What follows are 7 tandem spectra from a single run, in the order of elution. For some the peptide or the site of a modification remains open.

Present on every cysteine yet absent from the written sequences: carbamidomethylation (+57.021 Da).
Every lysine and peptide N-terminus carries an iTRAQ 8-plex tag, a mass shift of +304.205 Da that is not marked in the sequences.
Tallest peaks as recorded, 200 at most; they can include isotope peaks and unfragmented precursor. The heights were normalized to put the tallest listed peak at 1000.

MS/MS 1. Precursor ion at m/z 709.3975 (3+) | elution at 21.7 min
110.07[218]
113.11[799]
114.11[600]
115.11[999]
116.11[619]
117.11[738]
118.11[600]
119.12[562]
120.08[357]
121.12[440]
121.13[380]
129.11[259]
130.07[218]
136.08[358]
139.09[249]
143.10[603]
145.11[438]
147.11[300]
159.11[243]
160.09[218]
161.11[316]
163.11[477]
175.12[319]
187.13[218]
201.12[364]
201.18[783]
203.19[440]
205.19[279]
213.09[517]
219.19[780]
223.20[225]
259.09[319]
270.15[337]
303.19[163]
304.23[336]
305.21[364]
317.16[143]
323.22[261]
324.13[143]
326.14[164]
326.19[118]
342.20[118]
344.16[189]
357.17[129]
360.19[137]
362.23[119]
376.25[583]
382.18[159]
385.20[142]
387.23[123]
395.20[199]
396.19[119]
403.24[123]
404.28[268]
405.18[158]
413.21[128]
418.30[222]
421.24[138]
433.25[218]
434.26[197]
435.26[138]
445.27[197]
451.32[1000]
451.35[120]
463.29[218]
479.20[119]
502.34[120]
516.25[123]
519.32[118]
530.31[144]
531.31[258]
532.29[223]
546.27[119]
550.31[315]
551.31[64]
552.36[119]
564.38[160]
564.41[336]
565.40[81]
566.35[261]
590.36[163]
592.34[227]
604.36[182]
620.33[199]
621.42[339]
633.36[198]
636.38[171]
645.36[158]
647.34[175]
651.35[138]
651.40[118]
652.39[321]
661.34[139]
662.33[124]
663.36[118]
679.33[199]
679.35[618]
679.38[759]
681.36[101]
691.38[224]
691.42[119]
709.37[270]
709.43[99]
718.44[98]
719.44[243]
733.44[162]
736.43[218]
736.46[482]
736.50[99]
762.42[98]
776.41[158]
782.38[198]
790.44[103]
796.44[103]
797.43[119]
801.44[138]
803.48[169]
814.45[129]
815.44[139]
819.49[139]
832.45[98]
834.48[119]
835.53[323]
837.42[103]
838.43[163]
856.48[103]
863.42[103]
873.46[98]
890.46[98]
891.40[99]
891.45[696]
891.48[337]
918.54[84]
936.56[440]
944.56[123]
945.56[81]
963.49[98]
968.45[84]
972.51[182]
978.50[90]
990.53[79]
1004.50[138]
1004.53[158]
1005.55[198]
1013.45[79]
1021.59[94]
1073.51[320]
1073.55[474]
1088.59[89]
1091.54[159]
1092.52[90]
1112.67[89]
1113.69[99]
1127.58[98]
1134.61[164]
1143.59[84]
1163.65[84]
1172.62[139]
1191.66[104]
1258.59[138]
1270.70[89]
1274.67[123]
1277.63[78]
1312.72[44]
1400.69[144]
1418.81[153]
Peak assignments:
| m/z | ion |
|---|---|
| 451.32 | y(1) |
| 564.41 | y(2) |
| 621.42 | y(3) |
| 736.46 | y(4) |
| 835.53 | y(5) |
| 936.56 | y(6) |
| 832.45 | y(13) 2+ |
| 376.25 | b(1) |
| 463.29 | b(2) |
| 550.31 | b(3) |
| 679.35 | b(4) |
| 776.41 | b(5) |
| 891.45 | b(6) |
| 1004.53 | b(7) |
| 1091.54 | b(8) |
| 718.44 | y(4)-H2O |
| 918.54 | y(6)-H2O |
| 445.27 | b(2)-H2O |
| 532.29 | b(3)-H2O |
| 661.34 | b(4)-H2O |
| 1073.55 | b(8)-H2O |
| 1172.62 | b(9)-H2O |
| 387.23 | internal SVTV |
| 305.21 | whole tag |
| 113.11 | reporter ion |
| 114.11 | reporter ion |
| 115.11 | reporter ion |
| 116.11 | reporter ion |
| 117.11 | reporter ion |
| 118.11 | reporter ion |
| 119.12 | reporter ion |
| 121.12 | reporter ion |
| 551.31 | b(3) iso1 |
| 1005.55 | b(7) iso1 |
Candidate sequences:
#1 ASSEPDLSVTVN[Deamidated]GLK	99%
Cleavages seen: 14 of 14
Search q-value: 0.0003

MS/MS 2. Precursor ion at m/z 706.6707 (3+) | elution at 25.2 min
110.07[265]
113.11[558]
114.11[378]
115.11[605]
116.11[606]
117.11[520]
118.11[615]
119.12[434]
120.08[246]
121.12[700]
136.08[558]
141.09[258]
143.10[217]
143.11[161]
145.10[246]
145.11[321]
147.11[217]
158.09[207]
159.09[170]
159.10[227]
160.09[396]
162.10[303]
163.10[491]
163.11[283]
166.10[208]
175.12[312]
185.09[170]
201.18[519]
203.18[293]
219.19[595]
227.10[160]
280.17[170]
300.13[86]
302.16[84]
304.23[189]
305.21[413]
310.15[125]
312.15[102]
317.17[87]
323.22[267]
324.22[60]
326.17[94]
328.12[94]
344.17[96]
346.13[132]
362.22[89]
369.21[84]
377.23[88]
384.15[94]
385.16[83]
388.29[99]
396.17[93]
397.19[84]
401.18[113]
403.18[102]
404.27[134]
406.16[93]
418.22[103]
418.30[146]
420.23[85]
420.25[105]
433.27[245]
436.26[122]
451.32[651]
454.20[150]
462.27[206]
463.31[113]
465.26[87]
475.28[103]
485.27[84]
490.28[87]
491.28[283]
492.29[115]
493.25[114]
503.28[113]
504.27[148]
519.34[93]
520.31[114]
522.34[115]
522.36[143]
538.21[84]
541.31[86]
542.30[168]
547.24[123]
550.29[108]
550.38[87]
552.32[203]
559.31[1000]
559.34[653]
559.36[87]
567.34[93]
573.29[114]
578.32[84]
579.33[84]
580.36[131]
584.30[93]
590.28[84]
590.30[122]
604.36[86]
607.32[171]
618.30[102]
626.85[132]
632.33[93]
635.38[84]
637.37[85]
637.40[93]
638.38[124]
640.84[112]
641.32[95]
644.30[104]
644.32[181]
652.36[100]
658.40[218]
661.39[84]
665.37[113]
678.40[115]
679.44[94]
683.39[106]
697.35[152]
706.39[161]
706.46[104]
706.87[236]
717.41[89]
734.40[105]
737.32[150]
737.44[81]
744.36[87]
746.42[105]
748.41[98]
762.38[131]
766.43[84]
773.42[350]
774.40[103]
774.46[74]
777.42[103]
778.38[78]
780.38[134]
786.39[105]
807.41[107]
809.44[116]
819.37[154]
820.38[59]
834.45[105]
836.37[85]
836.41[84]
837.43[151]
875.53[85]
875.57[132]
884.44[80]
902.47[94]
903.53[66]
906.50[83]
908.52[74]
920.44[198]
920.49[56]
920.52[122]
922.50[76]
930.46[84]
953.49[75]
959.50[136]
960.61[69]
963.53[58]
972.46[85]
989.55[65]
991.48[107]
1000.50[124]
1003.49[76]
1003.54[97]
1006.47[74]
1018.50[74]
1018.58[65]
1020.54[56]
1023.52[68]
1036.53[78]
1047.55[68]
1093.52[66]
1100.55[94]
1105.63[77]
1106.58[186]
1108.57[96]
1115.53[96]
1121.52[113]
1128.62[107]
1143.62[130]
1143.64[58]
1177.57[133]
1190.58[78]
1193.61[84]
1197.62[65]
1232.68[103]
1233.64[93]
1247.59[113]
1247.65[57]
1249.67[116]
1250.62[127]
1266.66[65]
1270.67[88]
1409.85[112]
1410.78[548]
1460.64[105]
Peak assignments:
| m/z | ion |
|---|---|
| 175.12 | y(1) |
| 462.27 | y(4) |
| 559.31 | y(5) |
| 280.17 | y(5) 2+ |
| 658.40 | y(6) |
| 773.42 | y(7) |
| 902.47 | y(8) |
| 1003.54 | y(9) |
| 491.28 | b(1) |
| 665.37 | b(3) |
| 780.38 | b(4) |
| 837.43 | b(5) |
| 1460.64 | b(10) |
| 541.31 | y(5)-H2O |
| 542.30 | y(5)-NH3 |
| 884.44 | y(8)-H2O |
| 493.25 | y(9)-H2O 2+ |
| 1100.55 | y(10)-H2O |
| 762.38 | b(4)-H2O |
| 637.37 | a(3) |
| 136.08 | Imm-Y |
| 305.21 | whole tag |
| 113.11 | reporter ion |
| 114.11 | reporter ion |
| 115.11 | reporter ion |
| 116.11 | reporter ion |
| 117.11 | reporter ion |
| 118.11 | reporter ion |
| 119.12 | reporter ion |
| 121.12 | reporter ion |
| 492.29 | b(1) iso1 |
Candidate sequences:
#1 WSSN[Deamidated]GYDTEDVPSLSR	75%

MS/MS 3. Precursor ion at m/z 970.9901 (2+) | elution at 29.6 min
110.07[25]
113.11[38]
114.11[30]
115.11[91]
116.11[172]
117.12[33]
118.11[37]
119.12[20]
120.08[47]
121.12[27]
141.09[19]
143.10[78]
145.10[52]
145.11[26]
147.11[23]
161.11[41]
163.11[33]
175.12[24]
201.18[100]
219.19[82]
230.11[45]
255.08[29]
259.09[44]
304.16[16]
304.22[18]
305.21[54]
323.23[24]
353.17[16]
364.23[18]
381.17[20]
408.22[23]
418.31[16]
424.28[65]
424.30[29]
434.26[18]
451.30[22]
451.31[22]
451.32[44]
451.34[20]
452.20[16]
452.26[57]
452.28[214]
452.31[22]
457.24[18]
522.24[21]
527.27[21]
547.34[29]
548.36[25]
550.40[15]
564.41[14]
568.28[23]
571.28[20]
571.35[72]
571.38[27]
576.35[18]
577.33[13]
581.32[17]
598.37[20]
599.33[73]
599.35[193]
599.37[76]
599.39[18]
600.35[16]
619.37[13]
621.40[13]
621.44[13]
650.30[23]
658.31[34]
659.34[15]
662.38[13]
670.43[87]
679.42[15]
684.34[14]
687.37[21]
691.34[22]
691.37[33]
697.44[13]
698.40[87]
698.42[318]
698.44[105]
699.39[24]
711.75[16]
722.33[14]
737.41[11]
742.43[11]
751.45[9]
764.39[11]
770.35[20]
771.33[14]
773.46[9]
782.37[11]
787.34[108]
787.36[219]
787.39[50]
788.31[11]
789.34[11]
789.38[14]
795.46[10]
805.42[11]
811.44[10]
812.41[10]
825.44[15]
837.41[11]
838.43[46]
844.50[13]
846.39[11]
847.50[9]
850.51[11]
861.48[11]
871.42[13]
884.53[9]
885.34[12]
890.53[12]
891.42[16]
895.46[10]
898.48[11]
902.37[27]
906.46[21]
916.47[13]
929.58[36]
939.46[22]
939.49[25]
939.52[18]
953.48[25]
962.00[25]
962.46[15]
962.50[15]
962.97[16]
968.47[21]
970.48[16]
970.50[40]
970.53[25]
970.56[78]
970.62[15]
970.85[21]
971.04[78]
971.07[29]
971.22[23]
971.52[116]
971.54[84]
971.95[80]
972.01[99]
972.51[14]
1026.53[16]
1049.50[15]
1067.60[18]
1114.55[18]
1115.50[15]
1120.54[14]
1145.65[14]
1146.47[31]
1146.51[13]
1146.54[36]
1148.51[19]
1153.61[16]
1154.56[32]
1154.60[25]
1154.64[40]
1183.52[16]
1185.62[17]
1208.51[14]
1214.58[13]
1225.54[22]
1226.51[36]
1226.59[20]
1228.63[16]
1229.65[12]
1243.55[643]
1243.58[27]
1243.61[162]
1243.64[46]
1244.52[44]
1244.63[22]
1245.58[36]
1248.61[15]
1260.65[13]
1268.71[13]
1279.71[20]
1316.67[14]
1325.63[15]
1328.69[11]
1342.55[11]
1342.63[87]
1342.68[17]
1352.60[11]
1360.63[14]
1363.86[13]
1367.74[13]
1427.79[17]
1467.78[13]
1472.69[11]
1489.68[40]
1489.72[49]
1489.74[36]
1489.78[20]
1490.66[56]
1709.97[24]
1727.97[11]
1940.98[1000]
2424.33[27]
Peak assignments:
| m/z | ion |
|---|---|
| 304.16 | y(2) |
| 522.24 | y(4) |
| 650.30 | y(5) |
| 787.36 | y(6) |
| 902.37 | y(7) |
| 1146.51 | y(9) |
| 1243.55 | y(10) |
| 1342.63 | y(11) |
| 1489.68 | y(12) |
| 452.28 | b(1) |
| 599.35 | b(2) |
| 698.42 | b(3) |
| 1154.60 | b(7) |
| 885.34 | y(7)-NH3 |
| 1225.54 | y(10)-H2O |
| 1226.51 | y(10)-NH3 |
| 1489.74 | b(10)-NH3 |
| 424.28 | a(1) |
| 571.35 | a(2) |
| 670.43 | a(3) |
| 962.00 | p-H2O 2+ |
| 962.46 | p-NH3 2+ |
| 1940.98 | p |
| 110.07 | Imm-H |
| 113.11 | reporter ion |
| 114.11 | reporter ion |
| 115.11 | reporter ion |
| 116.11 | reporter ion |
| 117.12 | reporter ion |
| 118.11 | reporter ion |
| 119.12 | reporter ion |
| 121.12 | reporter ion |
| 600.35 | b(2) iso1 |
| 962.50 | p-H2O 2+ iso1 |
Candidate sequences:
#1 FFVPPFDHQSMRE	99%
Cleavages seen: 9 of 12
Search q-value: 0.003

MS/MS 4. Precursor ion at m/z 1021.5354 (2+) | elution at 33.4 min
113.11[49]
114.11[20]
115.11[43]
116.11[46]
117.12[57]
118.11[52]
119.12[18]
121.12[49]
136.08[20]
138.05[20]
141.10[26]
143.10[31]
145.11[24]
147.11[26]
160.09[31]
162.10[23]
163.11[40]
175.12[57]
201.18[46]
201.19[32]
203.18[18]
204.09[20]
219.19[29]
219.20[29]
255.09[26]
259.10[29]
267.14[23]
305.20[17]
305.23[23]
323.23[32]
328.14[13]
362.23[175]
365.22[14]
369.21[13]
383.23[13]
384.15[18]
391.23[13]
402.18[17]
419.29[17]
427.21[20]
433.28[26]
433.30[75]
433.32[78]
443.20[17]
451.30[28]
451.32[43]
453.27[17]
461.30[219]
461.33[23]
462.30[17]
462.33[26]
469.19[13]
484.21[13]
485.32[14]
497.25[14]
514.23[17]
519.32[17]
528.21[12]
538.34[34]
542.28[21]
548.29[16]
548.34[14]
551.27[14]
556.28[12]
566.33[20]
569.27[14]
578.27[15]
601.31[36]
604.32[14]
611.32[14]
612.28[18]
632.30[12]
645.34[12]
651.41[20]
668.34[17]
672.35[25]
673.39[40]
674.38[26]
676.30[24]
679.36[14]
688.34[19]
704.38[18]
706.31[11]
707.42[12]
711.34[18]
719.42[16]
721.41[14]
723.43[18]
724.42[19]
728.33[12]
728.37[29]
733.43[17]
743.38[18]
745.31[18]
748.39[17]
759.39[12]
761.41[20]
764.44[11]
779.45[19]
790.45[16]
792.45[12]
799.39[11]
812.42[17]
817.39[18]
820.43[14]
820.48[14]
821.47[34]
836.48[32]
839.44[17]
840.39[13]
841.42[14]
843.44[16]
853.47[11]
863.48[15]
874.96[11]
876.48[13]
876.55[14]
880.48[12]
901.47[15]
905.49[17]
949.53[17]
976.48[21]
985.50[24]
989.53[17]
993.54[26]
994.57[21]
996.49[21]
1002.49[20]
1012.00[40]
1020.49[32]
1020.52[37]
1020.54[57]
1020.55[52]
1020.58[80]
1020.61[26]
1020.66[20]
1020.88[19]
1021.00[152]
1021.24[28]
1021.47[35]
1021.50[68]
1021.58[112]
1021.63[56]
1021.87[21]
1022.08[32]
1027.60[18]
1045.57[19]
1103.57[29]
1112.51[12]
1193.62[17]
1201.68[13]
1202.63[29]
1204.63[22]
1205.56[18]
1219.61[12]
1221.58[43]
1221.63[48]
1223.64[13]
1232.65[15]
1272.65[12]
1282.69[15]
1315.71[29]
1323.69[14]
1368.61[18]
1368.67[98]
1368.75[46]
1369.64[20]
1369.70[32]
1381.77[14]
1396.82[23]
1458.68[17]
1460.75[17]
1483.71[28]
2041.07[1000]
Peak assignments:
| m/z | ion |
|---|---|
| 175.12 | y(1) |
| 779.45 | y(7) |
| 996.49 | y(9) |
| 1221.58 | y(11) |
| 1368.67 | y(12) |
| 1483.71 | y(13) |
| 362.23 | b(1) |
| 461.30 | b(2) |
| 673.39 | b(4) |
| 1045.57 | b(7) |
| 433.30 | a(2) |
| 1012.00 | p-H2O 2+ |
| 113.11 | reporter ion |
| 114.11 | reporter ion |
| 115.11 | reporter ion |
| 116.11 | reporter ion |
| 117.12 | reporter ion |
| 118.11 | reporter ion |
| 119.12 | reporter ion |
| 121.12 | reporter ion |
| 462.30 | b(2) iso1 |
Candidate sequences:
#1 GVPDFPQCGFSSLAVR at M+1	99%
Cleavages seen: 8 of 15
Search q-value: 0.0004

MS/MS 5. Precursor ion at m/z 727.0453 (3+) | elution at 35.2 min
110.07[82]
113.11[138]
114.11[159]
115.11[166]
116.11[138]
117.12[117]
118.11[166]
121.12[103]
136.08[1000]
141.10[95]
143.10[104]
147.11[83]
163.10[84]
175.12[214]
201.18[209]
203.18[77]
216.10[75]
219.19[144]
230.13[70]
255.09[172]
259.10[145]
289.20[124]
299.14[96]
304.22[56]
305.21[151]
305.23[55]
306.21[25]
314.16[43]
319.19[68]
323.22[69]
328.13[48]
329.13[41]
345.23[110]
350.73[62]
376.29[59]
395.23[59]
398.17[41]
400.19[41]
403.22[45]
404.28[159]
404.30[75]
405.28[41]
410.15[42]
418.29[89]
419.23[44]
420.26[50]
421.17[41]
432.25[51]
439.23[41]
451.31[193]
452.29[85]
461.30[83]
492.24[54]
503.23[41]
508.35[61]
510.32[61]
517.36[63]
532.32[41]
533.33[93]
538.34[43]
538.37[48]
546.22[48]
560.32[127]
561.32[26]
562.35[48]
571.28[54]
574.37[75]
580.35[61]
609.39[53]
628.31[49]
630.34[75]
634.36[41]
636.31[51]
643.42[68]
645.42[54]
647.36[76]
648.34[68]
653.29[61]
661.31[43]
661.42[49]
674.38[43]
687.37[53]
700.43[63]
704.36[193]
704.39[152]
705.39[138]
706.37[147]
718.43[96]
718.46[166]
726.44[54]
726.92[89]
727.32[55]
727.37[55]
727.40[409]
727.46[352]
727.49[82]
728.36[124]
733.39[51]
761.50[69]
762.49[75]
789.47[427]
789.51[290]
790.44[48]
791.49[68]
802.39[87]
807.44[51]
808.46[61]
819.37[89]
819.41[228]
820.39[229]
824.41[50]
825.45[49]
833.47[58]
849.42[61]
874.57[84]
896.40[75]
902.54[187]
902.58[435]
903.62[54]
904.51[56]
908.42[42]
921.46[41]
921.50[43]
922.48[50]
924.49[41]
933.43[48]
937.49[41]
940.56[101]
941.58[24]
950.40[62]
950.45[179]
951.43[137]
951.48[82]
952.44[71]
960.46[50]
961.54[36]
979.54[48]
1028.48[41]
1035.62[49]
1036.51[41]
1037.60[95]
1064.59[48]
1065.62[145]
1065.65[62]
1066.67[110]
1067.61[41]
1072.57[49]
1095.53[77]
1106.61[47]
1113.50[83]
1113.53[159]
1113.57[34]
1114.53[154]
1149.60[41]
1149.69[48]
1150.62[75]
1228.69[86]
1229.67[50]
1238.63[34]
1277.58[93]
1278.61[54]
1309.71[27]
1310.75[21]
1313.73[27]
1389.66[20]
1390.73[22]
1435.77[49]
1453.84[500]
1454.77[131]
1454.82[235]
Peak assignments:
| m/z | ion |
|---|---|
| 175.12 | y(1) |
| 345.23 | y(3) |
| 560.32 | y(5) |
| 647.36 | y(6) |
| 704.36 | y(7) |
| 819.41 | y(8) |
| 950.45 | y(9) |
| 1113.50 | y(10) |
| 1389.66 | y(12) |
| 404.28 | b(1) |
| 461.30 | b(2) |
| 661.42 | b(4) |
| 718.43 | b(5) |
| 789.47 | b(6) |
| 1065.62 | b(8) |
| 1228.69 | b(9) |
| 643.42 | b(4)-H2O |
| 700.43 | b(5)-H2O |
| 376.29 | a(1) |
| 136.08 | Imm-Y |
| 113.11 | reporter ion |
| 114.11 | reporter ion |
| 115.11 | reporter ion |
| 116.11 | reporter ion |
| 117.12 | reporter ion |
| 118.11 | reporter ion |
| 405.28 | b(1) iso1 |
| 561.32 | y(5) iso1 |
Candidate sequences:
#1 VGLSGALYYMDGSSQAVR at M+1	99%
Cleavages seen: 13 of 17
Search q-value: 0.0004

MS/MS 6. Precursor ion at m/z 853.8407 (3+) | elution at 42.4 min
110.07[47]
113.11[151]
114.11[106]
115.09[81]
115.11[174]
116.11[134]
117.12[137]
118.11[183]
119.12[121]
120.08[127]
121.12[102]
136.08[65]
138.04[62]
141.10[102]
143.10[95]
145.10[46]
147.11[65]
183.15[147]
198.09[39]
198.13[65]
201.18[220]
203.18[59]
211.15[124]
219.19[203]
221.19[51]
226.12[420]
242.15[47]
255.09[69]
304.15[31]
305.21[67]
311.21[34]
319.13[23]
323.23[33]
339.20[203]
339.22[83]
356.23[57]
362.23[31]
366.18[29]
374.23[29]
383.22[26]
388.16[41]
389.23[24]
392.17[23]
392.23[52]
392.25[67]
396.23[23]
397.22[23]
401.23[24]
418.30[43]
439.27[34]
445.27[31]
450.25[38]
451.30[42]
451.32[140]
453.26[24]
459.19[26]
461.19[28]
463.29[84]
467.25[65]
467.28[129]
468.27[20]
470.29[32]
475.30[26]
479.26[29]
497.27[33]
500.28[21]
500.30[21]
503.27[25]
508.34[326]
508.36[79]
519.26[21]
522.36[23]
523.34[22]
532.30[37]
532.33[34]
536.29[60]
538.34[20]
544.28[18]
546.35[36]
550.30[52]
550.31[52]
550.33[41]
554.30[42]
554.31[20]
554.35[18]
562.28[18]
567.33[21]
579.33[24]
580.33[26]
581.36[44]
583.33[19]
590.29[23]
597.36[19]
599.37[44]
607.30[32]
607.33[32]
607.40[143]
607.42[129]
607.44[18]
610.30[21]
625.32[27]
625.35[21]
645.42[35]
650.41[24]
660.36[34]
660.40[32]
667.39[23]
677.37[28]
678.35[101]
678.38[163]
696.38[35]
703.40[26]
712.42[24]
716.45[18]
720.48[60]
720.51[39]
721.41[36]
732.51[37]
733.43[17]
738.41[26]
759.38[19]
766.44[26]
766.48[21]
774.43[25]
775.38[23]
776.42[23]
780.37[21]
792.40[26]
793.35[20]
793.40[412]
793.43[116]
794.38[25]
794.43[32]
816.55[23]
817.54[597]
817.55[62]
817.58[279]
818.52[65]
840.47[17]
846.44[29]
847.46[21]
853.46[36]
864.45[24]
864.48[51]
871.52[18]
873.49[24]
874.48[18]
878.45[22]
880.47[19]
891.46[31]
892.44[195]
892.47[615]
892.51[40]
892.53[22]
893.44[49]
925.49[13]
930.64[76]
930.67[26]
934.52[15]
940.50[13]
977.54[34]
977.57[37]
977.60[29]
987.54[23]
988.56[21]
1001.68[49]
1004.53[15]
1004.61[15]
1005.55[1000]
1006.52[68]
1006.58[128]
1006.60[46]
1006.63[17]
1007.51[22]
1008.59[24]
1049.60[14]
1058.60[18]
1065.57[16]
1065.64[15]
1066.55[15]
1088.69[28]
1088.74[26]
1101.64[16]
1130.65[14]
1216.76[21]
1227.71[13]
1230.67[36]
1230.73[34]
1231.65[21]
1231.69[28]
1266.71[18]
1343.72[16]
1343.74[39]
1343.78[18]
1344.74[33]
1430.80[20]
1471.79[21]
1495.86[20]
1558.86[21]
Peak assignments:
| m/z | ion |
|---|---|
| 451.32 | y(1) |
| 508.34 | y(2) |
| 607.40 | y(3) |
| 720.48 | y(4) |
| 817.54 | y(5) |
| 930.64 | y(6) |
| 1001.68 | y(7) |
| 1088.69 | y(8) |
| 1216.76 | y(9) |
| 392.25 | b(1) |
| 463.29 | b(2) |
| 550.31 | b(3) |
| 678.38 | b(4) |
| 793.40 | b(5) |
| 892.47 | b(6) |
| 1005.55 | b(7) |
| 1230.67 | b(9) |
| 1343.74 | b(10) |
| 1471.79 | b(11) |
| 1558.86 | b(12) |
| 445.27 | b(2)-H2O |
| 532.30 | b(3)-H2O |
| 660.36 | b(4)-H2O |
| 775.38 | b(5)-H2O |
| 987.54 | b(7)-H2O |
| 977.57 | a(7) |
| 198.13 | internal PQ-CO |
| 226.12 | internal PQ |
| 242.15 | internal QL |
| 339.20 | internal IPQ |
| 554.30 | internal PQLQS |
| 305.21 | whole tag |
| 113.11 | reporter ion |
| 114.11 | reporter ion |
| 115.11 | reporter ion |
| 116.11 | reporter ion |
| 117.12 | reporter ion |
| 118.11 | reporter ion |
| 119.12 | reporter ion |
| 121.12 | reporter ion |
| 1344.74 | b(10) iso1 |
Candidate sequences:
#1 SASQN[Deamidated]VIPQLQSALPLVGK	99%
Cleavages seen: 17 of 18
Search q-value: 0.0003

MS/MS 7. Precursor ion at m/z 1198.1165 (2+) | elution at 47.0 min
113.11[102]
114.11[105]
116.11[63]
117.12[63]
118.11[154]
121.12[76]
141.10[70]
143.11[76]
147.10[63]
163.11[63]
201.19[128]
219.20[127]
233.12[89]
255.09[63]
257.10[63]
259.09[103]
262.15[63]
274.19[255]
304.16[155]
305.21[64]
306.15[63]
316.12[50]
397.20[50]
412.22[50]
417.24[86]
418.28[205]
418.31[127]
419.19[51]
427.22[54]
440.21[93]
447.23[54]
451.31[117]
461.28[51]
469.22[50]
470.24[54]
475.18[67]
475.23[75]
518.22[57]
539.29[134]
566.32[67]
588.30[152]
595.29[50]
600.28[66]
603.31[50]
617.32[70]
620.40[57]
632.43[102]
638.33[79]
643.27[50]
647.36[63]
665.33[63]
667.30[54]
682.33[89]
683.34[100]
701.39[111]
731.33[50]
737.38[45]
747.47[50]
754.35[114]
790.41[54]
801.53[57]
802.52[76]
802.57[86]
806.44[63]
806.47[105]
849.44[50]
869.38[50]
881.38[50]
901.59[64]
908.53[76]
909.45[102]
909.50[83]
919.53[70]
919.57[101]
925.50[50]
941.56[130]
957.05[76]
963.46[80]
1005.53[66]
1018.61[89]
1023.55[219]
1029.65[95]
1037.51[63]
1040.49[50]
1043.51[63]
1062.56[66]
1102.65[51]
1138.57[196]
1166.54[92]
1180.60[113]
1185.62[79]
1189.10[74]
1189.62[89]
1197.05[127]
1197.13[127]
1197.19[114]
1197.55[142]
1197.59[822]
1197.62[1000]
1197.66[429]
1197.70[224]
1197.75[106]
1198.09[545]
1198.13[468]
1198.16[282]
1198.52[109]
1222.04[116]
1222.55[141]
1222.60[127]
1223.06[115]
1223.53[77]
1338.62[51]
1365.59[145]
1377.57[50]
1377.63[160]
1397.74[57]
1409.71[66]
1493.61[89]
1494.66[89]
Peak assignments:
| m/z | ion |
|---|---|
| 274.19 | y(2) |
| 1365.59 | y(12) |
| 1493.61 | y(13) |
| 632.43 | b(3) |
| 802.52 | b(5) |
| 901.59 | b(6) |
| 1029.65 | b(7) |
| 600.28 | y(5)-NH3 |
| 1189.10 | p-NH3 2+ |
| 305.21 | whole tag |
| 113.11 | reporter ion |
| 114.11 | reporter ion |
| 116.11 | reporter ion |
| 117.12 | reporter ion |
| 118.11 | reporter ion |
| 121.12 | reporter ion |
Candidate sequences:
#1 ILTAVVQGMNSTEENNDVR at M+1	30%

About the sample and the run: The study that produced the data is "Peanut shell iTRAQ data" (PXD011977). The specimen is from Arachis hypogaea. Conditions of this sample: run type: fraction series; material: shell; extract: high-pH reversed-phase peptide fraction; itraq channels: mixed treatment conditions. Protease: trypsin. Data acquired on TripleTOF 5600.